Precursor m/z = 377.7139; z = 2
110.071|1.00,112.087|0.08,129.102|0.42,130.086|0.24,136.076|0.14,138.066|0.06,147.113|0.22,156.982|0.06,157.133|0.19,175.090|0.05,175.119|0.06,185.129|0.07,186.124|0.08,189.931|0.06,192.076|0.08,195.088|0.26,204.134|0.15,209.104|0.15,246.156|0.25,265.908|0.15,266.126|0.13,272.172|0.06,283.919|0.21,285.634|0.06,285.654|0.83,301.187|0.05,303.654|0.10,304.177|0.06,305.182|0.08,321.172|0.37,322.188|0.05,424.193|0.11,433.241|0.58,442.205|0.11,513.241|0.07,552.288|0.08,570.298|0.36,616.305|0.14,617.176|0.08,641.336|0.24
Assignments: 147.11 is y1+ +K, 204.13 is y2+ +G, 305.18 is y3+ +T, 433.24 is y5+ +GA, 570.30 is y6+ +H, 285.65 is y6++, 641.34 is y7+ +A, 321.17 is y7++, 185.13 is b2+ +IA, 322.19 is b3+ +H, 129.10 is y1-H2O+, 130.09 is y1-NH3+, 186.12 is y2-H2O+, 552.29 is y6-H2O+, 304.18 is b3-H2O+, 157.13 is a2+, 195.09 is int HG, 209.10 is int AH, 266.13 is int AHG, 110.07 is immonium H
Ranked matches:
1. IAHGATGK	firm
Mods: none; Molecular formula: C32H55N11O10; Matched intensity: 74%; Bond coverage: 6 of 7; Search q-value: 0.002; Precursor neutral mass: 753.413 Da

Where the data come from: Proteolysis: trypsin. Mass spectrometer Orbitrap Exploris 480, fragmentation HCD.